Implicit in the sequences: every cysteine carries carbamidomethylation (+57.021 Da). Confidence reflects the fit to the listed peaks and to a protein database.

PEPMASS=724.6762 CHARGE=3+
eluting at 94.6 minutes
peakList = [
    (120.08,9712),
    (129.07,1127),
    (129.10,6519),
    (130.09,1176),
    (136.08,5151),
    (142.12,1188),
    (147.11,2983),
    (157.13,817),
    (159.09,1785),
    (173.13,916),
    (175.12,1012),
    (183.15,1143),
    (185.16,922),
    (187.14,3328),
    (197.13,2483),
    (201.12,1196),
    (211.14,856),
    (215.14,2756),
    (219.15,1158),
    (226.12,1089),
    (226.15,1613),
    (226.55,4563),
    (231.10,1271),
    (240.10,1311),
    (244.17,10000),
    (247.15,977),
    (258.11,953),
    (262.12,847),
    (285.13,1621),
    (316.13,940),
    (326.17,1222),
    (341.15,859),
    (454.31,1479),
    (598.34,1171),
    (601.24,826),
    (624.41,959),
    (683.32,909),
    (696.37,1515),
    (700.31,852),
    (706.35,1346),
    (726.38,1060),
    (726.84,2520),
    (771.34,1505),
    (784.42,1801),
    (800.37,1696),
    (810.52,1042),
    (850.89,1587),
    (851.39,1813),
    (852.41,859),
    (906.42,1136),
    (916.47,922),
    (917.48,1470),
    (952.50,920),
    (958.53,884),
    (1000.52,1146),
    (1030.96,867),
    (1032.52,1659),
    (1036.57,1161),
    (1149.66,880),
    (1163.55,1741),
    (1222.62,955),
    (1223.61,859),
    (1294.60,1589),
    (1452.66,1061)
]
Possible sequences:
#1 ITEQTFSAMMDAVRESMPK 99%
Mods: none
Bonds covered: 11 of 18
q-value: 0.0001
Source protein: Oligoendopeptidase, pepF/M3 family (Ferpe_1906, H9UEL2)
Order not fixed by the main ion series: I1-T2, E3-Q4, A12-M17
Fragment matches: 147.11 is y1, 244.17 is y2, 917.48 is y8, 1032.52 is y9, 1163.55 is y10, 1294.60 is y11, 683.32 is y12(2+), 1452.66 is y13, 726.84 is y13(2+), 800.37 is y14(2+), 850.89 is y15(2+), 215.14 is b2, 129.10 is y1-18, 130.09 is y1-17, 226.15 is y2-18, 906.42 is y16-17(2+), 197.13 is b2-18, 326.17 is b3-18, 187.14 is a2, 231.10 is internal TE, 240.10 is internal EQ-18, 258.11 is internal EQ, 316.13 is internal SMP, 120.08 is Imm-F, 851.39 is y15(2+) isotope

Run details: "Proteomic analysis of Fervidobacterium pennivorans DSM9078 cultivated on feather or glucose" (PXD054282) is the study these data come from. The sample derives from Fervidobacterium pennivorans DSM 9078. Experimental condition: strain: DSM 9078; genome: CP003260. Proteins were digested with trypsin. These spectra were measured on Orbitrap Exploris 480.